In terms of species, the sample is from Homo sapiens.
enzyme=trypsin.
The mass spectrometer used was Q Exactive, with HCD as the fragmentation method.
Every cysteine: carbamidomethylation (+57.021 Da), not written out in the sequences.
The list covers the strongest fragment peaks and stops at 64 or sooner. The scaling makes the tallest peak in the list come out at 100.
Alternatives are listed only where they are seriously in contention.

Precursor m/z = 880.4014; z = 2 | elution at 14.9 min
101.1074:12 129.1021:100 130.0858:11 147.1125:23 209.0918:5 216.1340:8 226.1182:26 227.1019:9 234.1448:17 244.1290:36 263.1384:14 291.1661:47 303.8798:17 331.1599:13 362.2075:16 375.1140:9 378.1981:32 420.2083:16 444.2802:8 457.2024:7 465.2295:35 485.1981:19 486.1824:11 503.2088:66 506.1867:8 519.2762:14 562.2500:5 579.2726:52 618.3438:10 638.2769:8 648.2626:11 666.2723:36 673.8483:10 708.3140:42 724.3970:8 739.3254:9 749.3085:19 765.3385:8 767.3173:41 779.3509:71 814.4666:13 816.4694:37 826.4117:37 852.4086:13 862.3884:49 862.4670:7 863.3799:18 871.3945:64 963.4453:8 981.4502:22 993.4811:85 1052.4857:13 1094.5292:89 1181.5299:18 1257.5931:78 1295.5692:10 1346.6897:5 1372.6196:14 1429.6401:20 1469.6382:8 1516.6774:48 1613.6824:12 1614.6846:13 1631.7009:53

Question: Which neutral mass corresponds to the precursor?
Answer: 1758.788 Da, calculated as (m/z − 1.00728) × 2.

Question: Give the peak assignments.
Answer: 101.1074 a1 | 129.1021 y1-H2O | 130.0858 y1-NH3 | 147.1125 y1 | 216.1340 a2 | 226.1182 b2-H2O | 227.1019 b2-NH3 | 234.1448 y2 | 244.1290 b2 | 291.1661 y3 | 331.1599 b3 | 375.1140 int. DSGD | 378.1981 y4 | 465.2295 y5 | 485.1981 b5-H2O | 486.1824 b5-NH3 | 503.2088 b5 | 562.2500 y6-NH3 | 579.2726 y6 | 638.2769 a6 | 648.2626 b6-H2O | 666.2723 b6 | 708.3140 y7 | 739.3254 a7 | 749.3085 b7-H2O | 767.3173 b7 | 779.3509 y8 | 862.3884 b8-H2O | 863.3799 b8-NH3 | 871.3945 precursor-H2O²⁺ | 963.4453 b9-H2O | 981.4502 b9 | 993.4811 y10 | 1052.4857 b10 | 1094.5292 y11 | 1181.5299 b11 | 1257.5931 y12 | 1295.5692 b12 | 1372.6196 y13 | 1429.6401 y14 | 1469.6382 b14 | 1516.6774 y15 | 1613.6824 b16 | 1614.6846 y16-NH3 | 1631.7009 y16

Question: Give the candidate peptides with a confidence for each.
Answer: KDSGDYTITAENSSGSK (prob. 99%)

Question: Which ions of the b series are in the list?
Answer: b2, b3, b5, b6, b7, b9, b10, b11, b12, b14 and b16.

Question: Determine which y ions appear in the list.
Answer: y1, y2, y3, y4, y5, y6, y7, y8, y10, y11, y12, y13, y14, y15 and y16.